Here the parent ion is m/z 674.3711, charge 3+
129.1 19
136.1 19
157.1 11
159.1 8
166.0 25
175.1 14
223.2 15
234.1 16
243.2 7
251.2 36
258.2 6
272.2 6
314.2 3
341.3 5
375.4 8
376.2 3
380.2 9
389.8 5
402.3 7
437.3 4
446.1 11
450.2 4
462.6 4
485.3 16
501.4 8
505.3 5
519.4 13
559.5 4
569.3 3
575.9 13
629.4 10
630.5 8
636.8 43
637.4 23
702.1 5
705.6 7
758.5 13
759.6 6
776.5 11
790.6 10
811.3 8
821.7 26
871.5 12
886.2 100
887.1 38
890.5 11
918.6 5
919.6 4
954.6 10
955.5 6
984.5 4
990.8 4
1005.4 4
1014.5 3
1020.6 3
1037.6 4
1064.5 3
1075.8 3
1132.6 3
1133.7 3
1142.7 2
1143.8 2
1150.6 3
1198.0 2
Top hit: IHEMIRQEILEQVLNR
Probability correct: 0.99
Could also be: nothing close
Formula: C87H149N27O26S | Share of listed intensity explained: 56% | Bonds covered: 10 of 15 | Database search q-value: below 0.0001 | Protein match: Fanconi anemia group I protein (FANCI, Q9NVI1) | Location: 432-447 | Protein's organism: Homo sapiens | Neutral mass: 2020.091 Da | Order taken from the database: M4-E8, L14-N15
What each peak is: 157.1: y1-18, 175.1: y1, 223.2: a2, 234.1: b2-17, 251.2: b2, 272.2: y2-17, 380.2: b3, 402.3: y3, 501.4: y4, 519.4: b8^2+, 575.9: b9^2+, 629.4: y5, 636.8: y15^3+, 758.5: y6, 759.6: y6 13C, 821.7: y13^2+, 871.5: y7, 886.2: y14^2+, 890.5: b7-18, 954.6: y15^2+, 984.5: y8, 1037.6: b8, 1132.6: b9-18, 1150.6: b9

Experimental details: Organism of origin: Homo sapiens. Sample conditions: strain: HEK; material: cell lysate; extract: GFP-Trap immunoprecipitation, on-bead trypsin/LysC digest; time: 2 days after transfection. The protein sample was treated with trypsin for digestion. Spectra were recorded on Orbitrap Fusion using HCD fragmentation. Fragment masses are of low resolution, good to about 0.5 m/z.